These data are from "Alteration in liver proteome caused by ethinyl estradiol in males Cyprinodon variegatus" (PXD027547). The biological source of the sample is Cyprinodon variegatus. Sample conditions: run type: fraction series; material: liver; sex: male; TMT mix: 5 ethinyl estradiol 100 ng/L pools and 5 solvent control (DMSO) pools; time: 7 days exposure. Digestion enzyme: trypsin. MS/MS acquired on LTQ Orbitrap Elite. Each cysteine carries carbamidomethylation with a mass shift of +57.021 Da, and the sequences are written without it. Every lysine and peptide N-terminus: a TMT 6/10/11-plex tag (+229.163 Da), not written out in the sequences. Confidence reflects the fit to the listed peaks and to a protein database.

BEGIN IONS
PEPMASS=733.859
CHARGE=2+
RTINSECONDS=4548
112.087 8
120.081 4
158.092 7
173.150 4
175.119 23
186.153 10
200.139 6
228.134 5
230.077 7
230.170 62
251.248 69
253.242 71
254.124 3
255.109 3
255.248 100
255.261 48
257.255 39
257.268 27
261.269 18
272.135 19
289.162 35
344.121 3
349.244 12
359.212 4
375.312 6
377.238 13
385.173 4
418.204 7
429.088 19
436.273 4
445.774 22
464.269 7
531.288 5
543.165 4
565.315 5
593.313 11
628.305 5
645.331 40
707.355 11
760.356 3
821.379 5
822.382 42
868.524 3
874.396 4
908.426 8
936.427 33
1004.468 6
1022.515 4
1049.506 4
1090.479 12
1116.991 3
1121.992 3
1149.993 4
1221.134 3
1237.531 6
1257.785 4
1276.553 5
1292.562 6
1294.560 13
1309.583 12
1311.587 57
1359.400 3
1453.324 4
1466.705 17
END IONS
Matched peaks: 230.170 (tag ion), 822.382 (b5), 645.331 (y5), 289.162 (y2), 936.427 (b6), 175.119 (y1), 272.135 (y2-NH3), 1466.705 (precursor), 377.238 (b1), 349.244 (a1), 1090.479 (y9), 593.313 (b3), 707.355 (b4), 908.426 (a6), 112.087 (immonium R-NH3), 158.092 (y1-NH3), 464.269 (b2), 418.204 (y3), 565.315 (a3), 628.305 (y5-NH3), 531.288 (y4), 874.396 (y7), 120.081 (immonium F), 1049.506 (b7), 436.273 (a2), 760.356 (y6), 344.121 (internal-NDN)
Rank 1: FSENDNLENR (99%)
Chemical formula: C58[13C]4H96N17[15N]O23
Cleavages seen: 9 of 9
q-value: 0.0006
Protein: Poly [ADP-ribose] polymerase (A0A3Q2DKA8)
Location: 364-373
Taxon: Cyprinodon variegatus
Measured neutral mass: 1465.703 Da
Residues whose order the peaks leave open: none